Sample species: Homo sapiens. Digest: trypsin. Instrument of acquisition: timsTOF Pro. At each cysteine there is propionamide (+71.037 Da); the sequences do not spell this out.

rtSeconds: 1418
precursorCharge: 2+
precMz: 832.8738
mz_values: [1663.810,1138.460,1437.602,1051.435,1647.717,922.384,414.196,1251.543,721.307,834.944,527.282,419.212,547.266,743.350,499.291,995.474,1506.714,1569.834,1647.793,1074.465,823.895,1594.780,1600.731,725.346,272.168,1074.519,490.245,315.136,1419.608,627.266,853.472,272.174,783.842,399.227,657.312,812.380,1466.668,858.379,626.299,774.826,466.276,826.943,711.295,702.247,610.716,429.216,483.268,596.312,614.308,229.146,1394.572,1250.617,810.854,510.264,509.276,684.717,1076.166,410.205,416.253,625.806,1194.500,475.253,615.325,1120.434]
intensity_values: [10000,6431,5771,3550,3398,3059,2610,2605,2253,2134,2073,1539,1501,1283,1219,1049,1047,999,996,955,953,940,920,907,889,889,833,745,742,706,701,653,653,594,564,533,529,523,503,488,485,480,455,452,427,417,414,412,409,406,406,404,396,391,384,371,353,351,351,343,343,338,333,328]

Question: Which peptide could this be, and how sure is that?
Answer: VQGELSESNCGAM(+15.99)PR, 99%

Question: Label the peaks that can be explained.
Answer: 272.174 is y2, 414.196 is b4, 419.212 is y3, 483.268 is y5-64, 490.245 is y4, 509.276 is b5-18, 510.264 is b5-17, 527.282 is b5, 547.266 is y5, 596.312 is b6-18, 614.308 is b6, 657.312 is y6-64, 721.307 is y6, 725.346 is b7-18, 743.350 is b7, 774.826 is y14-17^2, 812.380 is b8-18, 922.384 is y8, 1051.435 is y9, 1074.465 is y10-64, 1120.434 is y10-18, 1138.460 is y10, 1251.543 is y11, 1419.608 is y13-18, 1437.602 is y13

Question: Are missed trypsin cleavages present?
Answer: None were missed.

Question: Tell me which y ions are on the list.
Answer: y2, y3, y4, y5, y6, y8, y9, y10, y11 and y13.

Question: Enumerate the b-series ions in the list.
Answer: b4, b5, b6 and b7.

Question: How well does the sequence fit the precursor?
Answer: Computed m/z 832.8720, giving +2.2 ppm error.